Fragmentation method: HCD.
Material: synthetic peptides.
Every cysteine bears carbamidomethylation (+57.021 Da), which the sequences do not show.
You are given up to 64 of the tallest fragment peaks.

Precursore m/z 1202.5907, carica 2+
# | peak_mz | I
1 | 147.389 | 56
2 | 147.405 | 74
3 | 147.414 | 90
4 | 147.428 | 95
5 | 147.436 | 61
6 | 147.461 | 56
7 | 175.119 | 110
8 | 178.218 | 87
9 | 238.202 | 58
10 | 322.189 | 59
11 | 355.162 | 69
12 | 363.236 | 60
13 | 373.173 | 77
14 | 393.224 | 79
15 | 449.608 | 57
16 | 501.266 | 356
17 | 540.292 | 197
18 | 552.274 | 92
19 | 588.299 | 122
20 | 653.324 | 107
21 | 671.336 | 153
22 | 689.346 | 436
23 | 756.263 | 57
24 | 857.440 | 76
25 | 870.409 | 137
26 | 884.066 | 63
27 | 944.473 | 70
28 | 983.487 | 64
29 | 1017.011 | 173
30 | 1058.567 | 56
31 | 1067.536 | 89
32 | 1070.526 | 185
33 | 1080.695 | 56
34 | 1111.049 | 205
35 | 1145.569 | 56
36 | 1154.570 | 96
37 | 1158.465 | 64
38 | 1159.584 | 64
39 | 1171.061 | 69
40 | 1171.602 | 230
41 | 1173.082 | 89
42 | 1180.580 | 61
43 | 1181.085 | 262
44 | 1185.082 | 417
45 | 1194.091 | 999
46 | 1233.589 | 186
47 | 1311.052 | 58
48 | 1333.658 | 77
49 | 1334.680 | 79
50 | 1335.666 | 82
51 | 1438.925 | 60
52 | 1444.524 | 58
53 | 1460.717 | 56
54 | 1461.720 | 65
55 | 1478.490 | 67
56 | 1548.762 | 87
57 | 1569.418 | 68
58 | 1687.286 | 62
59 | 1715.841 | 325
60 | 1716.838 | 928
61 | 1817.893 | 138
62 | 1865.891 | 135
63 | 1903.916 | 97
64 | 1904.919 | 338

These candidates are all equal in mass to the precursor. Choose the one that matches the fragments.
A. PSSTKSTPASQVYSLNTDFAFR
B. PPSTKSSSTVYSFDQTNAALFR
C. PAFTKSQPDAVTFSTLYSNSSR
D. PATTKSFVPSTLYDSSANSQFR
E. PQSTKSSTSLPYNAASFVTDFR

Answer: A
The matched b and y ions number 18 for A, 2 for B, 2 for C, 2 for D and 2 for E.

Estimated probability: 99%
Fragment matches: 175.119 is y1, 322.189 is y2, 393.224 is y3, 540.292 is y4, 870.409 is y7, 983.487 is y8, 1070.526 is y9, 1233.589 is y10, 1460.717 is y12, 1715.841 is y15, 1903.916 is y17, 373.173 is b4, 501.266 is b5, 588.299 is b6, 689.346 is b7, 857.440 is b9, 944.473 is b10, 1171.602 is b12, 355.162 is b4-H2O, 671.336 is b7-H2O, 1154.570 is b12-NH3, 1461.720 is y12 isotope